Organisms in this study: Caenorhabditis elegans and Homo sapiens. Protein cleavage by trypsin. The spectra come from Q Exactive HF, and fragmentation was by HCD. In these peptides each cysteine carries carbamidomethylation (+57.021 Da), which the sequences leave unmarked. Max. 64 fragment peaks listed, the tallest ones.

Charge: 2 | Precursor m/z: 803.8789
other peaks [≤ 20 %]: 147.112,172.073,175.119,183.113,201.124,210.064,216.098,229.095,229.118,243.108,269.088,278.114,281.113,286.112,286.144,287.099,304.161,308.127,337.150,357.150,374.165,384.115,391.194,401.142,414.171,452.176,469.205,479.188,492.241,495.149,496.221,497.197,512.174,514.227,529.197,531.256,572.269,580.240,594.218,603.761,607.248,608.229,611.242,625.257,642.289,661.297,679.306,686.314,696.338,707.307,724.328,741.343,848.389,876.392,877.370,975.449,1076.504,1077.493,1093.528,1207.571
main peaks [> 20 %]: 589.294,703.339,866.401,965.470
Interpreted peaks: 175.119 [y1] | 304.161 [y2] | 391.194 [y3] | 492.241 [y4] | 589.294 [y5] | 703.339 [y6] | 866.401 [y7] | 965.470 [y8] | 1093.528 [y9] | 1207.571 [y10] | 229.118 [b2] | 514.227 [b5] | 642.289 [b6] | 374.165 [y3-17] | 572.269 [y5-17] | 686.314 [y6-17] | 848.389 [y7-18] | 1076.504 [y9-17] | 497.197 [b5-17] | 625.257 [b6-17] | 724.328 [b7-17] | 201.124 [a2] | 172.073 [int. GN] | 229.095 [int. NN] | 243.108 [int. NQ] | 278.114 [int. YN] | 286.112 [int. GNN] | 287.099 [int. DGN] | 357.150 [int. NNQ] | 401.142 [int. DGNN] | 414.171 [int. GNNQ]
Possible identities:
1. LDGNNQVYNPTSER | 99%
Mass error: +3.1 ppm
Explained intensity: 77%
Bonds covered: 11 of 13
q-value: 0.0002
Protein match: Lysosome-Related Organelle protein (lro-1, Q23179)